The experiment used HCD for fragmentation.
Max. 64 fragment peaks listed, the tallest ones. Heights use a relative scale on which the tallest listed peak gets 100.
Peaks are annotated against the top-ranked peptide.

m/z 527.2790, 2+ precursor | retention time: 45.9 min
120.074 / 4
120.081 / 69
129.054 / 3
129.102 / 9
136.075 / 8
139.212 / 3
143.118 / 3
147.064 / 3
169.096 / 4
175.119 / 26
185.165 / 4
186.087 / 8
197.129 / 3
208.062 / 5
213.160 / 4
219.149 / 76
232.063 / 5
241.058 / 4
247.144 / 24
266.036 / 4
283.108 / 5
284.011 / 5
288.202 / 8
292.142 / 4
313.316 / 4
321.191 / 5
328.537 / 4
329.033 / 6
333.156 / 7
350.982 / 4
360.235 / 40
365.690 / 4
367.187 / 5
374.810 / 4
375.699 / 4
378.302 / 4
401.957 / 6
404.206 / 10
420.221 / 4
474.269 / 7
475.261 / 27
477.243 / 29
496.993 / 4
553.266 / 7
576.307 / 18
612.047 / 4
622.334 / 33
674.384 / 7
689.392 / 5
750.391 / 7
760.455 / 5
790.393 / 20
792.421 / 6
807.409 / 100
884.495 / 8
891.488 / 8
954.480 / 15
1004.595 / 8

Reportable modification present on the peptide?
Yep: deamidation on N6.

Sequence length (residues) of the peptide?
Number of residues: 9.

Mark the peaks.
175.119: y1
360.235: y3
475.261: y4
622.334: y5
750.391: y6
375.699: y6^2+
807.409: y7
404.206: y7^2+
954.480: y8
247.144: b2
367.187: y6-17^2+
219.149: a2
186.087: int GQ
333.156: int FGQ
120.081: immonium F

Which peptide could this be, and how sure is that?
VFGQFN[+0.9840]GKR 99%

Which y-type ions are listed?
y1, y3, y4, y5, y6, y7 and y8.

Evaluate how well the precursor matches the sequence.
The theoretical value, m/z 527.2774, yields a relative error of +3.0 ppm.

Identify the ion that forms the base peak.
For m/z 807.409, the assignment is y7: the last 7 residues (GQFNGKR), charge 1+.

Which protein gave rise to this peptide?
Complement component C9 (C9, P02748), residues 69 to 77.